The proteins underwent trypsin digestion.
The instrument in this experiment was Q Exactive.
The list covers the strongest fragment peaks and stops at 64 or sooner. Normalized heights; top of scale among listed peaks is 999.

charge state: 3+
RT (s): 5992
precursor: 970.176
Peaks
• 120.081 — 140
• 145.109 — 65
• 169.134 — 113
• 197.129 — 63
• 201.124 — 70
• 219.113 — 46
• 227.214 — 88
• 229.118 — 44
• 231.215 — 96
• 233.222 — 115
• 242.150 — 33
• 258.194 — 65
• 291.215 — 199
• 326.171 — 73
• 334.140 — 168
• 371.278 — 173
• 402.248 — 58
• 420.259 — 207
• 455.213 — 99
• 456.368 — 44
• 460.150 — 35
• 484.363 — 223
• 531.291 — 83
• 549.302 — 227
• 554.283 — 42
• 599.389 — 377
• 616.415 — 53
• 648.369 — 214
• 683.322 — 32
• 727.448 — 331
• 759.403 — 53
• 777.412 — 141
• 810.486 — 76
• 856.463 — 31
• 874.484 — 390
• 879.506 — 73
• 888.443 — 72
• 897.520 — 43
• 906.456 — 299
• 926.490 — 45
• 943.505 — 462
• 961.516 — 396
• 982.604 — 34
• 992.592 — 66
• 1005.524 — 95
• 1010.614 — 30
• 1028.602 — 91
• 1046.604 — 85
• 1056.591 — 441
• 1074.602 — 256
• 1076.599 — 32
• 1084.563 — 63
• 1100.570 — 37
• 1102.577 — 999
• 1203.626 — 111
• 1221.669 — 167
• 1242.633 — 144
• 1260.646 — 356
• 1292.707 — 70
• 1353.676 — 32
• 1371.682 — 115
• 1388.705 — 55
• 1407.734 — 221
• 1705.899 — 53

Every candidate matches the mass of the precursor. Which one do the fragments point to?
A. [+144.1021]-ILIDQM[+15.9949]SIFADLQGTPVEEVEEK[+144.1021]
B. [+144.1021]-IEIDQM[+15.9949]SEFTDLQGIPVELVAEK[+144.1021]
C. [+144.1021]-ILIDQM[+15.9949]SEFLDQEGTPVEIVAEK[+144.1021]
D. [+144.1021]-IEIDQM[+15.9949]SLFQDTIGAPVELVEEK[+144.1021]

Choice A, [+144.1021]-ILIDQM[+15.9949]SIFADLQGTPVEEVEEK[+144.1021]. Matched fragment ions of the b and y series: 23 for A, 4 for B, 10 for C and 5 for D.

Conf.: 99%
Assignments:
ion	m/z
imm(F)	120.081
whole tag	145.109
PV-CO internal	169.134
PV internal	197.129
SI internal	201.124
FA internal	219.113
ID internal	229.118
LQ internal	242.150
b1	258.194
y1	291.215
PVE internal	326.171
FAD internal	334.140
b2	371.278
y2-H2O	402.248
y2	420.259
PVEE internal	455.213
a3	456.368
b3	484.363
y3-H2O	531.291
y3	549.302
PVEEV internal	554.283
b4	599.389
y4	648.369
PVEEVE internal	683.322
b5	727.448
y5-H2O	759.403
y5	777.412
b6-CH4SO	810.486
b6	874.484
y6-H2O	888.443
b7-CH4SO	897.520
y6	906.456
b7-H2O	943.505
b7	961.516
y7	1005.524
a8	1046.604
b8-H2O	1056.591
b8	1074.602
y8-H2O	1084.563
y8	1102.577
y9	1203.626
b9	1221.669
y10-H2O	1242.633
y10	1260.646
b10	1292.707
y11-NH3	1371.682
y11	1388.705
b11	1407.734
b14	1705.899